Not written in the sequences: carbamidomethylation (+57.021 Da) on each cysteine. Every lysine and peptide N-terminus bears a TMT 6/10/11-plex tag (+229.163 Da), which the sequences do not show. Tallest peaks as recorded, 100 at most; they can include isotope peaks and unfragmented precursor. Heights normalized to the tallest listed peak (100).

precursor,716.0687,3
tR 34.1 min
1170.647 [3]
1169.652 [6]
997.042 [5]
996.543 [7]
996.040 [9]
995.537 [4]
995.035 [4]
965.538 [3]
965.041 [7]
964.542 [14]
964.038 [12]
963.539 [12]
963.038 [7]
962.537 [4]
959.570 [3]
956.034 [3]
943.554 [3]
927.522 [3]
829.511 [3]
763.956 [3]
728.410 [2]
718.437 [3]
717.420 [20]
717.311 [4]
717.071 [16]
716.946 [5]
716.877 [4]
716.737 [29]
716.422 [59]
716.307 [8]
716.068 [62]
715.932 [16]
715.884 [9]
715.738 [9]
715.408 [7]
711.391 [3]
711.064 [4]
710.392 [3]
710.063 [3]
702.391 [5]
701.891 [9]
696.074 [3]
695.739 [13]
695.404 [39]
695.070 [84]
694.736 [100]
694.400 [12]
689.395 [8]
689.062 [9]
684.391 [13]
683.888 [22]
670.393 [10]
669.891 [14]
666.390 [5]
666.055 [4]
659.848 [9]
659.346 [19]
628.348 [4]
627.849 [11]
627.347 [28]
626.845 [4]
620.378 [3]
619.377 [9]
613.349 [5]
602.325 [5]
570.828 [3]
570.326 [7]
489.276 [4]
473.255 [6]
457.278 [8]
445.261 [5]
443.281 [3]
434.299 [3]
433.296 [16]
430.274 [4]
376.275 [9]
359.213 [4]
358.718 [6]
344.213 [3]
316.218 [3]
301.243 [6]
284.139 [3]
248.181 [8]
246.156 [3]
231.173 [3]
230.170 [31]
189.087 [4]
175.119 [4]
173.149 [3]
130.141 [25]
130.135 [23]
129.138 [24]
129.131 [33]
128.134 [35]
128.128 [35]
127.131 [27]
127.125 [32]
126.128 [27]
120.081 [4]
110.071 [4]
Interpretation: NEM(ox)KPENIPWGK
Confidence: very strong
Formula: C88[13C]12H159N20[15N]3O26S
Error: -0.8 ppm
Share of listed intensity explained: 57%
Bond coverage: 10 of 11
Protein: Glyceraldehyde-3-phosphate dehydrogenase (D7RF64)
Peptide ends: one end was not made by the enzyme
Residues whose order the peaks leave open: P5-E6
What each peak is: parent-CH4SO+++ (694.736) | parent-CH4SO+++ M+1 (695.070) | parent+++ (716.068) | parent-CH4SO+++ M+2 (695.404) | reporter ion (128.134) | reporter ion (128.128) | reporter ion (129.131) | reporter ion (127.125) | cleaved tag (230.170) | reporter ion (126.128) | reporter ion (127.131) | reporter ion (130.141) | reporter ion (129.138) | reporter ion (130.135) | b7++ (659.346) | y2+ (433.296) | parent-CH4SO+++ M+3 (695.739) | y3+ (619.377) | b7++ M+1 (659.848) | y1+ (376.275) | y4++ (358.718) | y8+ (1169.652) | b2+ (473.255) | a2+ (445.261) | b6++ (602.325) | b4++ (489.276) | parent-H2O+++ M+1 (710.392) | y2+ M+1 (434.299) | b1+ (344.213) | parent-H2O+++ (710.063) | a1+ (316.218) | cleaved tag M+1 (231.173) | y9++ (763.956) | y5+ (829.511) | y6+ (943.554) | y8+ M+1 (1170.647) | y3+ M+1 (620.378)

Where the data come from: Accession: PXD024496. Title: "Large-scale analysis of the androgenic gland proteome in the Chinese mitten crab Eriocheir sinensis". Derived from Eriocheir sinensis. Sample details: material: androgenic gland. Enzyme used for proteolysis: trypsin. Acquisition details: instrument Q Exactive HF, fragmentation HCD.